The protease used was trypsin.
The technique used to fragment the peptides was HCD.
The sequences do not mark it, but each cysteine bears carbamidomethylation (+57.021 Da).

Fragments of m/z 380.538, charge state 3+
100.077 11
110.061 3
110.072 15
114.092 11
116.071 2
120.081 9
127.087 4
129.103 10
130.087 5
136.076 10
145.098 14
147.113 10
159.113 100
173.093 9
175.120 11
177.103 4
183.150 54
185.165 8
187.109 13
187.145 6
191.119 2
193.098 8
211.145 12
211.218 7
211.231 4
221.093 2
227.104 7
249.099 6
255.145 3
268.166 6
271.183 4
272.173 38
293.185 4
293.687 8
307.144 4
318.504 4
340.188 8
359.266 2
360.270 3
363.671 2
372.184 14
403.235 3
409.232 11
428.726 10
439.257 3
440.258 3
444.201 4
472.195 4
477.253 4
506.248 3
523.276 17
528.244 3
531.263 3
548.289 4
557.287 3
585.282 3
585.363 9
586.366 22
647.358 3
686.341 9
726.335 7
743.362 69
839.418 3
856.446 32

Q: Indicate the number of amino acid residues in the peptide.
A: Length: 10 residues.

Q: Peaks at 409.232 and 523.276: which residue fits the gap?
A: Peak-to-peak difference 114.044; matches asparagine (N), residue mass 114.043.

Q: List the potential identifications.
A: SVPLGYNHPR (confidence 0.99)

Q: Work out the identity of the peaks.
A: 159.113 -> a2, 743.362 -> y6, 183.150 -> int PL-CO, 272.173 -> y2, 856.446 -> y7, 523.276 -> y4, 110.072 -> imm(H), 372.184 -> y6^2+, 187.109 -> b2, 211.145 -> int PL, 175.120 -> y1, 409.232 -> y3, 136.076 -> imm(Y), 428.726 -> y7^2+, 686.341 -> y5, 193.098 -> int GY-CO, 726.335 -> y6-NH3, 268.166 -> int PLG, 318.504 -> y8^3+, 477.253 -> y8^2+, 472.195 -> int GYNH, 839.418 -> y7-NH3, 506.248 -> y4-NH3, 255.145 -> y2-NH3, 221.093 -> int GY, 363.671 -> y6-NH3^2+